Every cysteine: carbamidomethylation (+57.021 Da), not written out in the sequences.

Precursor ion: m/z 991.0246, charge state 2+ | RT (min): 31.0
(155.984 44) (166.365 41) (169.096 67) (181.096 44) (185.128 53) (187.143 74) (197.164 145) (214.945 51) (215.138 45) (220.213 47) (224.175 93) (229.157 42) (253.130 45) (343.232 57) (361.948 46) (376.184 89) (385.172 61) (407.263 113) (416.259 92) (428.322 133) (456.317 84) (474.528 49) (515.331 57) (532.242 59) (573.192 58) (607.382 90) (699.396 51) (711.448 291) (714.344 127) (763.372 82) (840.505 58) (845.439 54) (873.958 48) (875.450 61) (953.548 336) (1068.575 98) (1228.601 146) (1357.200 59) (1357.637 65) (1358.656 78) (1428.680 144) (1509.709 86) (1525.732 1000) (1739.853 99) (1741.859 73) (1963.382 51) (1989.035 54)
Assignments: 169.096 is int PA, 187.143 is int IT-28, 215.138 is int IT, 224.175 is b2-18, 343.232 is b3, 416.259 is y3, 428.322 is a4, 456.317 is b4, 515.331 is y4, 573.192 is int PAECD, 607.382 is b6-17, 711.448 is y6, 763.372 is y13^2+, 953.548 is y8, 1068.575 is y9, 1228.601 is y10, 1357.637 is y11, 1428.680 is y12, 1525.732 is y13, 1739.853 is y15
ID: KITLPAECDNQPVVQIR (prob. 99%)
Mods: only the fixed ones; Formula: C85H145N25O27S; Calculated monoisotopic mass: 1980.0462 Da; Error: -5.9 ppm; Explained intensity: 64%; Source protein: Endonuclease/exonuclease/phosphatase (Fjoh_0074, A5FNW0); Residues: 189-205; Species: Flavobacterium johnsoniae; Stretches of unproven order: K1-I2, N10-Q11, P12-V13, Q15-R17

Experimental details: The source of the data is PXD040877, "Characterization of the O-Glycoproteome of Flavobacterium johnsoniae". The sample material stems from Flavobacterium johnsoniae UW101. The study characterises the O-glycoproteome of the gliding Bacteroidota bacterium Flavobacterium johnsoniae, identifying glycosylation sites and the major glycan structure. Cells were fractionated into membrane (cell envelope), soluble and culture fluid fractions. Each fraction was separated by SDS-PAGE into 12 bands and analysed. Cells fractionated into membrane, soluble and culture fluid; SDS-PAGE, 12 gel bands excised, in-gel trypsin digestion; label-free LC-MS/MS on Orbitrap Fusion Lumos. Experimental condition: strain: UW101; material: soluble fraction; extract: SDS-PAGE gel bands, trypsin digest. Enzymatic digestion was performed using trypsin. Run on Orbitrap Fusion Lumos.